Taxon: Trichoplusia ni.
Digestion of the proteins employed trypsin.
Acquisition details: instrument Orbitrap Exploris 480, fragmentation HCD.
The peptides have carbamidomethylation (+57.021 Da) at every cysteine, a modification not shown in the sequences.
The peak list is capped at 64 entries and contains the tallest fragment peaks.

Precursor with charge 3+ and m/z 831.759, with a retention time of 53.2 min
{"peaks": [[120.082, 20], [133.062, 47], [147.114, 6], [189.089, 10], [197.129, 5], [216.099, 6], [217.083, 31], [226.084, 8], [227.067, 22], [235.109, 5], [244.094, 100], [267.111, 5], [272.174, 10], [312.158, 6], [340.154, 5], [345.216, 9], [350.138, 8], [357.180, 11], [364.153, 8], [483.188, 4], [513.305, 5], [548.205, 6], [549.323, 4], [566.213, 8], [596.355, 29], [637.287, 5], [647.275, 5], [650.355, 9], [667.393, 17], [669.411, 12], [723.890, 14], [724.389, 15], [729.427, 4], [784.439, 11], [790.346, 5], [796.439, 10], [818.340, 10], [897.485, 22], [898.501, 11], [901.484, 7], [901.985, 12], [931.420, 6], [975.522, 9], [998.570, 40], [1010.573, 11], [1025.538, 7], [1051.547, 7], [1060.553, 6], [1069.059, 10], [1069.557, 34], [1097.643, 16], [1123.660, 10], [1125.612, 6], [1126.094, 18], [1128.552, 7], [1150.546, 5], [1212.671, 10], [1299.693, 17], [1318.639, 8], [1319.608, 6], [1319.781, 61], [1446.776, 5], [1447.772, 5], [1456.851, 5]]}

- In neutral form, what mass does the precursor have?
  M = (m/z − 1.00728) × 3 = 2492.255 Da.

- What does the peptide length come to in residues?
  A total of 22 residues.

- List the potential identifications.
  DQLSTFSEEHPVLLTEAPLNPR (confident)

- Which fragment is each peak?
  b2 at 244.09, y12 at 1319.78, SE internal at 217.08, y5 at 596.36, b2-17 at 227.07, y8 at 897.49, imm(F) at 120.08, y6 at 667.39, y16(2+)+i at 901.99, y9 at 1010.57, b3 at 357.18, y14-18(2+) at 784.44, y19(2+) at 1069.06, y2 at 272.17, y10 at 1123.66, ST internal at 189.09, y7 at 796.44, b2-18 at 226.08, FSE internal at 364.15, y16(2+) at 901.48, y18(2+) at 1025.54, y20(2+) at 1125.61, y19-17(2+) at 1060.55, a2 at 216.10, y13 at 1456.85, FS internal at 235.11, EH internal at 267.11, b3-17 at 340.15, PV internal at 197.13, SEEH internal at 483.19

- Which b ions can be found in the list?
  b2 and b3.

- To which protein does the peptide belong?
  Beta-centractin (LOC113492327, A0A7E5VBD2), residues 97 to 118.

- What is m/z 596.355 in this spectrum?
  The ion y5 accounts for m/z 596.355: the last 5 residues (PLNPR), charge 1+.

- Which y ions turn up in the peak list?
  y2, y5, y6, y7, y8, y9, y10, y12, y13, y16, y18, y19 and y20.